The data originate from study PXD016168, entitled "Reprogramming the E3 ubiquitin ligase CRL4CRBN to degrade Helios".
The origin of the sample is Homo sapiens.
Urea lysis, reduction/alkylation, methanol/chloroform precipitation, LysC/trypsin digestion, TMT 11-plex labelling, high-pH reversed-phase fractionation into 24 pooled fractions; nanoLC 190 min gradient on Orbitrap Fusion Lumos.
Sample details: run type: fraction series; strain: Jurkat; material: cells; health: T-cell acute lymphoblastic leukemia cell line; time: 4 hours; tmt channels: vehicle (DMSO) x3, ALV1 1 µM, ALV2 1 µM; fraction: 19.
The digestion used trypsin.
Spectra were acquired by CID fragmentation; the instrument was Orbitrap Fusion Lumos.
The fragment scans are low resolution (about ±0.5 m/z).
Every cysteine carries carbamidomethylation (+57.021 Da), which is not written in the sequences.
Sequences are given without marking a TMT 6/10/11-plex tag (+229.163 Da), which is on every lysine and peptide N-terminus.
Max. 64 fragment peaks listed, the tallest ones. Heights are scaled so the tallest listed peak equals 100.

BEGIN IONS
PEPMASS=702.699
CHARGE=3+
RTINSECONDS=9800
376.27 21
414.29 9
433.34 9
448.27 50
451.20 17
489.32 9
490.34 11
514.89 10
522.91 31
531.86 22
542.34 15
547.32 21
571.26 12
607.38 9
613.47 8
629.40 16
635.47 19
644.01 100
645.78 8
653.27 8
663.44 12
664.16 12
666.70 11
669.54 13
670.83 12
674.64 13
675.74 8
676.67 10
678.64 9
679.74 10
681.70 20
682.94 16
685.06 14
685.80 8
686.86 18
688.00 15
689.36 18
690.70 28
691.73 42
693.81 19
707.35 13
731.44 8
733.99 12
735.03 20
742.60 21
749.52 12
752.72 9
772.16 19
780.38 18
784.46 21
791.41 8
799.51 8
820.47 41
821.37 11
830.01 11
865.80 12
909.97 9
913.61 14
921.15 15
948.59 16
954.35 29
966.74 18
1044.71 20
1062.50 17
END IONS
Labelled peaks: 448.27 = y3 +CIR, 547.32 = y4 +V, 707.35 = y5 +C, 820.47 = y6 +I, 948.59 = y7 +Q, 1062.50 = y8 +N, 531.86 = y8^2, 414.29 = b2 +LA, 542.34 = b3 +Q, 629.40 = b4 +S, 742.60 = b5 +L, 799.51 = b6 +G, 913.61 = b7 +N, 522.91 = b8^2 +M, 644.01 = b10^2 +NQ, 780.38 = b12^2 +IC, 830.01 = b13^2 +V, 909.97 = b14^2 +C, 966.74 = b15^2 +I, 689.36 = y5-18, 691.73 = b11-18^2, 821.37 = y6 iso1
Possible sequences:
1. LAQSLGNMNQICVCIR	0.99
Modifications: only the fixed ones; Calculated monoisotopic mass: 2105.0747 Da; Backbone bonds with an ion: 14 of 15; Protein's organism: Homo sapiens; Residues whose order the peaks leave open: L1-A2